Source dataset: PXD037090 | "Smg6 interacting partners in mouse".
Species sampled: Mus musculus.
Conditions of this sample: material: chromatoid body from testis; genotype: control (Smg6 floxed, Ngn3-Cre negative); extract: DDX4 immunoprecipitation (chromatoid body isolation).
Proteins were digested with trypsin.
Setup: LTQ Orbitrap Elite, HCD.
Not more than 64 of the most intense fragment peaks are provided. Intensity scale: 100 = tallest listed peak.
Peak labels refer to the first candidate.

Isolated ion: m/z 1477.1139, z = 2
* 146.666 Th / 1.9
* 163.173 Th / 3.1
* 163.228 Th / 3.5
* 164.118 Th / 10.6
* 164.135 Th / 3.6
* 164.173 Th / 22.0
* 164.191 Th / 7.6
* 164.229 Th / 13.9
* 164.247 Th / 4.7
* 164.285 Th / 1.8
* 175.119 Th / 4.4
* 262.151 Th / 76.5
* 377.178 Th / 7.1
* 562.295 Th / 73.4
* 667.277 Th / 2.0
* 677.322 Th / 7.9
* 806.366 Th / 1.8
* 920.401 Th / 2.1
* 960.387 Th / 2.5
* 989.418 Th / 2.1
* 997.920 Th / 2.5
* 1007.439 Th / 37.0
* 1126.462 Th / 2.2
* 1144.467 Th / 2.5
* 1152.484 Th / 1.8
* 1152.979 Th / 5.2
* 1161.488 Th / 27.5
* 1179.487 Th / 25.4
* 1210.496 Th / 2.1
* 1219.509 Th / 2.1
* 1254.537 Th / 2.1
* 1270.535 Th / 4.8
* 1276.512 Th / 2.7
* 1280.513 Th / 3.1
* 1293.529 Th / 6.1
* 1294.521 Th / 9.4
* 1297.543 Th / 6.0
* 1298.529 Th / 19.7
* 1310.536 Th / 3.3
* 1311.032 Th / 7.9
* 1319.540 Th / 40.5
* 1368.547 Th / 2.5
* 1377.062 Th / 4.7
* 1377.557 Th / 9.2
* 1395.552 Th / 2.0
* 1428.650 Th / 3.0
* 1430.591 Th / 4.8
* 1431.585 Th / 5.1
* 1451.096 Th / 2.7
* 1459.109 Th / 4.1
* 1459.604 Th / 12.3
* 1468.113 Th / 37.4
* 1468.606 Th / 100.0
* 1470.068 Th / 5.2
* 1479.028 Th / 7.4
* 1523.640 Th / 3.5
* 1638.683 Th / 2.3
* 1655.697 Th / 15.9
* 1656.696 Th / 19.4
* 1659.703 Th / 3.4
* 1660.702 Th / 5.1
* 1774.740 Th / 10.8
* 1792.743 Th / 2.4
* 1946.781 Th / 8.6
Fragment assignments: 175.119 [y1] | 262.151 [y2] | 377.178 [y3] | 562.295 [y5] | 677.322 [y6] | 806.366 [y7] | 920.401 [y8] | 960.387 [b10] | 989.418 [y9-H2O] | 1007.439 [y9] | 1152.484 [y21-H2O++] | 1152.979 [y21-NH3++] | 1179.487 [y11] | 1210.496 [y22-NH3++] | 1270.535 [a13] | 1276.512 [y12-NH3] | 1280.513 [b13-H2O] | 1293.529 [y12] | 1298.529 [b13] | 1310.536 [y25-H2O++] | 1311.032 [y25-NH3++] | 1319.540 [y25++] | 1368.547 [y26-NH3++] | 1377.062 [y26++] | 1377.557 [b14-H2O] | 1430.591 [y13] | 1431.585 [y13 iso1] | 1468.113 [precursor-H2O++] | 1468.606 [precursor-NH3++] | 1523.640 [b15] | 1638.683 [y15-NH3] | 1655.697 [y15] | 1656.696 [y15 iso1] | 1660.702 [b16] | 1774.740 [b17] | 1792.743 [y16] | 1946.781 [b19]
ID: SLN[Deamidated]GGSDAQESNHPQHNGDSNEDGKDSR (95%)
Modifications: deamidation on N3
Formula: C113H173N41O53
Monoisotopic mass: 2952.2102 Da
Precursor error: +1.0 ppm
Share of listed intensity explained: 77%
Cleavages seen: 16 of 27
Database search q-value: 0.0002
Order not shown by the fragments: S1-L2, G4-E10, S11-N12, P14-Q15, G18-D19, G24-K25